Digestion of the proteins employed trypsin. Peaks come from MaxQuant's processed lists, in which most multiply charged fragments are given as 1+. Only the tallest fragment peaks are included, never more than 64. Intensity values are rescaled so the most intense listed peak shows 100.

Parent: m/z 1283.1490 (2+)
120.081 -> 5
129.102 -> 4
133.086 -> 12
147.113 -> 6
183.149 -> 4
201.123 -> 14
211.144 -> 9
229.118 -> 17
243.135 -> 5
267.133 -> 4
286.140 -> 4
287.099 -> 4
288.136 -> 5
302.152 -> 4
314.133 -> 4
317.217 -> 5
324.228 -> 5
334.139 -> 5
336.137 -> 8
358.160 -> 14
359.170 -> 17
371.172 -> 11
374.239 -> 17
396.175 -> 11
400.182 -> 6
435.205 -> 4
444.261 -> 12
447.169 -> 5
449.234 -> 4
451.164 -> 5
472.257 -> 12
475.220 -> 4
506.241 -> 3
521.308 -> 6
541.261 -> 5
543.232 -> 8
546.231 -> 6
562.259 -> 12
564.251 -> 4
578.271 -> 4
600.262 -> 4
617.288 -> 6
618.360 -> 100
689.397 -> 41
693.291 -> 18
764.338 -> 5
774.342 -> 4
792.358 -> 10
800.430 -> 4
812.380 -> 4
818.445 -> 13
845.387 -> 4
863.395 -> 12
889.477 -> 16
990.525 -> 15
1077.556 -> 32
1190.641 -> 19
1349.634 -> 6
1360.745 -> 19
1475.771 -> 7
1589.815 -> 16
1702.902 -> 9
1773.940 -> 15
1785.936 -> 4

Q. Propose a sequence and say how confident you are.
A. DLEFGMVAINDGLLSTAEAPFGGIK (confident, 99%)

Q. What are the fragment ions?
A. [(120.081, "immonium F"), (129.102, "y1-H2O"), (147.113, "y1"), (201.123, "a2"), (229.118, "b2"), (243.135, "int LE"), (286.140, "int DGL"), (287.099, "int NDG"), (288.136, "int GMV"), (302.152, "int MVA"), (317.217, "y3"), (334.139, "int EFG"), (336.137, "int FGM"), (358.160, "b3"), (359.170, "int PFGG"), (374.239, "y4"), (400.182, "int INDG"), (435.205, "int FGMV"), (472.257, "int PFGGI"), (521.308, "y5"), (618.360, "y6"), (689.397, "y7"), (693.291, "b6"), (774.342, "b7-H2O"), (792.358, "b7"), (800.430, "y8-H2O"), (818.445, "y8"), (845.387, "b8-H2O"), (863.395, "b8"), (889.477, "y9"), (990.525, "y10"), (1077.556, "y11"), (1190.641, "y12"), (1360.745, "y14"), (1475.771, "y15"), (1589.815, "y16"), (1702.902, "y17"), (1773.940, "y18")]

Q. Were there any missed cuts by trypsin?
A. No site was missed.